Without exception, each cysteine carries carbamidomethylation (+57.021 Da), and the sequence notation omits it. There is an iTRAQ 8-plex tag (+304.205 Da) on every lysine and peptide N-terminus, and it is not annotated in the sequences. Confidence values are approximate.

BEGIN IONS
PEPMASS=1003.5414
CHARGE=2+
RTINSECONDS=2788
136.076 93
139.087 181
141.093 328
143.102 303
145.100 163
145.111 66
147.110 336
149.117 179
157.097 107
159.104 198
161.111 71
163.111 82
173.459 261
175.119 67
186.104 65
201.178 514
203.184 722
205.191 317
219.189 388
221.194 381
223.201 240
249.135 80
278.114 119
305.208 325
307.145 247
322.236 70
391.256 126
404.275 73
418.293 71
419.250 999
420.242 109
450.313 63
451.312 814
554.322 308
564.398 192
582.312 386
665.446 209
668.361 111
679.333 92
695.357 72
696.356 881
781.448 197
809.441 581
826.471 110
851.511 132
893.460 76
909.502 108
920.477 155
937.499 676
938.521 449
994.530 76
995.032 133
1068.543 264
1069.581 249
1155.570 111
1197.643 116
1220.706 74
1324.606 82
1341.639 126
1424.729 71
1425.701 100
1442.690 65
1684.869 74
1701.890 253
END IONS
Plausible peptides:
1) NYNLQMSGETLK (0.99)
Elemental formula: C73[13C]14H144N22[15N]2O27S; Theoretical neutral mass: 2005.0764 Da; Mass error: -4.1 ppm; Share of listed intensity explained: 50%; Cleavages seen: 10 of 11; Measured neutral mass: 2005.068 Da
Assignments: imm(Y) = 136.076, int YN = 278.114, a1 = 391.256, b1 = 419.250, y1 = 451.312, a2 = 554.322, y2 = 564.398, b2 = 582.312, y3 = 665.446, a3 = 668.361, b3-NH3 = 679.333, b3 = 696.356, a4 = 781.448, b4 = 809.441, y5 = 851.511, a5 = 909.502, b5-NH3 = 920.477, b5 = 937.499, p-H2O++ = 994.530, p-NH3++ = 995.032, b6 = 1068.543, y7 = 1069.581, b7 = 1155.570, y8 = 1197.643, b9-NH3 = 1324.606, b9 = 1341.639, b10 = 1442.690

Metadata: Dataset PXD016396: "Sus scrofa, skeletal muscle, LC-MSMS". Organism of origin: Sus scrofa domesticus. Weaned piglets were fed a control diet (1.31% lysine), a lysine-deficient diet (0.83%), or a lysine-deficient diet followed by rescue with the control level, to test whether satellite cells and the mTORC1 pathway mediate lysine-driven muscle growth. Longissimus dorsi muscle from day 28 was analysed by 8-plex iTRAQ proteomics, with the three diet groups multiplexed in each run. The protein sample was treated with trypsin for digestion. The spectra come from Orbitrap Fusion, and fragmentation was by HCD.